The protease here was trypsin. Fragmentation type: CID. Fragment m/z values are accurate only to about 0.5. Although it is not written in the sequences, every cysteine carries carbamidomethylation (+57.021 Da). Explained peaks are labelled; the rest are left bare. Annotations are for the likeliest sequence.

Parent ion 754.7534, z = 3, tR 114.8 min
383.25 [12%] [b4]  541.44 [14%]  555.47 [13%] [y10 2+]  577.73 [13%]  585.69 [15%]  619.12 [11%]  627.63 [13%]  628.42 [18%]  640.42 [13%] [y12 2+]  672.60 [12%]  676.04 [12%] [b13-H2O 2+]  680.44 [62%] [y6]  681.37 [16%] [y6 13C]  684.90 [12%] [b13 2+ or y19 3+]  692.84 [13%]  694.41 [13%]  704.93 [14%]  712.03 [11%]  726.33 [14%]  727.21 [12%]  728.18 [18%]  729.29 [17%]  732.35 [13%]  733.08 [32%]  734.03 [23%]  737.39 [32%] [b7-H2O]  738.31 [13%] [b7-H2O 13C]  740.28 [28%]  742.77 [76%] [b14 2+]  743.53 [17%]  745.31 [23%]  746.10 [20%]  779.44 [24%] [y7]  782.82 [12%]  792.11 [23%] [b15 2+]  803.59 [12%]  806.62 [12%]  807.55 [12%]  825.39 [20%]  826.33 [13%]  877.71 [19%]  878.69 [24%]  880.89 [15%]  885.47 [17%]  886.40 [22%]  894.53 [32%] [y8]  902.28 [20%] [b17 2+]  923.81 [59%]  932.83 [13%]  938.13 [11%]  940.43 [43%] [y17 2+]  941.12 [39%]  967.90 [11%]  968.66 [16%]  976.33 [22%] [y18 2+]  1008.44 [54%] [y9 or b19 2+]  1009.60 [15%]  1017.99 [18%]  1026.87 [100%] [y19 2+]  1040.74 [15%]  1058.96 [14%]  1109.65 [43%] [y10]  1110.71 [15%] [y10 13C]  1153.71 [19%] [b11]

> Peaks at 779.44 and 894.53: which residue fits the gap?
The gap comes to 115.09. The residue that fits is aspartate (D), residue mass 115.03.

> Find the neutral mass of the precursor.
By the relation M = (m/z − 1.00728) × 3, M is 2261.238 Da.

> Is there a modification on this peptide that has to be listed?
No reportable modification.

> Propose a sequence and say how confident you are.
PLTAPFKDLGITNDVGYIVTK
How sure: almost certain, 99%

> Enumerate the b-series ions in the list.
b4, b11, b14, b15 and b17.

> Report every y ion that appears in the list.
y6, y7, y8, y10, y12, y17, y18 and y19.

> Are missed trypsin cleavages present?
1 (after K7).

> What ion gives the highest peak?
The ion y19 2+ gives the peak at m/z 1026.87; it corresponds to the last 19 residues (TAPFKDLGITNDVGYIVTK), charge 2+.